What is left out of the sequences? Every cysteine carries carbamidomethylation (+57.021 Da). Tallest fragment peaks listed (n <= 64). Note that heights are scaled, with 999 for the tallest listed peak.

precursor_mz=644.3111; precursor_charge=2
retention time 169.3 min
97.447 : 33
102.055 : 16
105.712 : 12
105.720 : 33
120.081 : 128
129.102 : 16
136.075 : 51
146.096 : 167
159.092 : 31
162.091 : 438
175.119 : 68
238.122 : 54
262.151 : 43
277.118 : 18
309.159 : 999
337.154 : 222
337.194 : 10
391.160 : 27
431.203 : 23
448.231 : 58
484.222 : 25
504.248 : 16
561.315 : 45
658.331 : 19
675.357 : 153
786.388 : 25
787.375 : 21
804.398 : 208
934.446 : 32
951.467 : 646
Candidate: (+26)-FYFENLWSR [85%] or none of these [15%]
Calculated mass: 1286.6084 Da
Cleavages seen: 7 of 8
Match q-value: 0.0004
Protein match: Calcium/calmodulin-dependent protein kinase type II subunit alpha (Camk2a, P11798)
Residues: 397-405
Taxon: Mus musculus
Precursor neutral mass: 1286.608 Da
Peaks accounted for: 309.159 = a2, 951.467 = y7, 337.154 = b2, 804.398 = y6, 146.096 = a1, 675.357 = y5, 120.081 = immonium F, 175.119 = y1, 448.231 = y3, 136.075 = immonium Y, 561.315 = y4, 262.151 = y2, 934.446 = y7-NH3, 159.092 = immonium W, 391.160 = FEN internal, 484.222 = b3, 786.388 = y6-H2O, 431.203 = y3-NH3, 787.375 = y6-NH3, 658.331 = y5-NH3, 277.118 = FE internal, 504.248 = FENL internal, 102.055 = immonium E

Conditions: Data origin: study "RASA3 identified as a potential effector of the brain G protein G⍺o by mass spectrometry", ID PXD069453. Origin (species): Mus musculus. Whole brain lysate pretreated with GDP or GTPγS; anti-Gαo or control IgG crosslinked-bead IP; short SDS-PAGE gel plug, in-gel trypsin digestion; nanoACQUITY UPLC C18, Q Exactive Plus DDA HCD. Conditions of this sample: material: whole brain lysate immunoprecipitate; treatment: anti-Gαo IP, GDP; dose: 100 µM nucleotide; extract: gel plug in-gel tryptic digest. enzyme=trypsin. The measurements used Q Exactive Plus as the mass spectrometer and HCD for fragmentation.